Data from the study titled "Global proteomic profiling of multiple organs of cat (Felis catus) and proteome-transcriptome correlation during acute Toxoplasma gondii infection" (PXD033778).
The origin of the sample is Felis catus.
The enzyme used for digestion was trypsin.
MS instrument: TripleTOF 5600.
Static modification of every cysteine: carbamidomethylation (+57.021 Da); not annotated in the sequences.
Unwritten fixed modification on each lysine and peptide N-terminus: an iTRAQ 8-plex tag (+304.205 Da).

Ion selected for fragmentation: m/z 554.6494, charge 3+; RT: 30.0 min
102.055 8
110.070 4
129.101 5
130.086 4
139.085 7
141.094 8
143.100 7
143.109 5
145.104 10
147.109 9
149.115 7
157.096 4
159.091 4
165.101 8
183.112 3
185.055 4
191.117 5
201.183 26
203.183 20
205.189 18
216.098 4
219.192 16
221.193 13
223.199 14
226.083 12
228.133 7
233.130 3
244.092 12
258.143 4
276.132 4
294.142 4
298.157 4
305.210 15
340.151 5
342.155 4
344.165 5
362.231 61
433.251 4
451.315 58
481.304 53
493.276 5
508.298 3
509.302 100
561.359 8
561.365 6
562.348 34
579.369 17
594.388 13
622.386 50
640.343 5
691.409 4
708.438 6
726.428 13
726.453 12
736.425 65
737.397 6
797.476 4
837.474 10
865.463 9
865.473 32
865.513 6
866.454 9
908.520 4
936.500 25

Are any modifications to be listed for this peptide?
Nope.

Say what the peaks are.
m/z 451.315: y1 +K
m/z 579.369: y2 +Q
m/z 726.453: y3 +F
m/z 797.476: y4 +A
m/z 362.231: b1 +G
m/z 509.302: b2 +F
m/z 622.386: b3 +L
m/z 736.425: b4 +N
m/z 865.473: b5 +E
m/z 936.500: b6 +A
m/z 561.365: y2-H2O
m/z 562.348: y2-NH3
m/z 908.520: y5-H2O
m/z 481.304: a2
m/z 594.388: a3
m/z 837.474: a5
m/z 216.098: int. NE-CO
m/z 226.083: int. NE-H2O
m/z 228.133: int. LN
m/z 244.092: int. NE
m/z 276.132: int. FQ
m/z 102.055: imm(E)
m/z 305.210: intact tag

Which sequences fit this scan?
GFLNEAFQK
Conf.: firm, 99%

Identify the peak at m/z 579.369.
What appears at m/z 579.369 is y2, namely the last 2 residues (QK), charge 1+.